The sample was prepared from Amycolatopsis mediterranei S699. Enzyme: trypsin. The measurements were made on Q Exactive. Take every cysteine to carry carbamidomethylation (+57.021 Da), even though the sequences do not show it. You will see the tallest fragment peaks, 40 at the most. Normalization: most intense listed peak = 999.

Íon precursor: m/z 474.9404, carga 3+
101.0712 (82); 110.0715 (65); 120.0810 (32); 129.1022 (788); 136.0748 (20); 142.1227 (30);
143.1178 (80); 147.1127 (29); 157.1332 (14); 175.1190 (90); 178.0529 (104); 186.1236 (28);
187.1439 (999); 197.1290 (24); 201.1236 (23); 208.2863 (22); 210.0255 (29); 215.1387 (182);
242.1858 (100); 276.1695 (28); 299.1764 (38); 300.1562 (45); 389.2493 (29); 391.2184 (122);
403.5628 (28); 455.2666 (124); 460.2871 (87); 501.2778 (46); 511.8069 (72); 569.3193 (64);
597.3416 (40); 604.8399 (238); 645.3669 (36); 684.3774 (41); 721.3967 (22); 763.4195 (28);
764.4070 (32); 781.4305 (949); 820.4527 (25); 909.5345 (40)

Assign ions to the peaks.
y1 +R 175.1190 | y3 +TL 389.2493 | y4 +A 460.2871 | y5 +H 597.3416 | y5++ 299.1764 | y6 +S 684.3774 | y7 +P 781.4305 | y7++ 391.2184 | y8++ +K 455.2666 | y9++ +L 511.8069 | y10++ +D 569.3193 | y11++ +A 604.8399 | y11+++ 403.5628 | b2 +TL 215.1387 | y3-H2O++ 186.1236 | y7-H2O 763.4195 | y7-NH3 764.4070 | b2-H2O 197.1290 | a2 187.1439 | int LK 242.1858 | int LAD 300.1562 | immonium H 110.0715

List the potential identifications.
TLADLKPSHATLR
Assignment confidence: 99%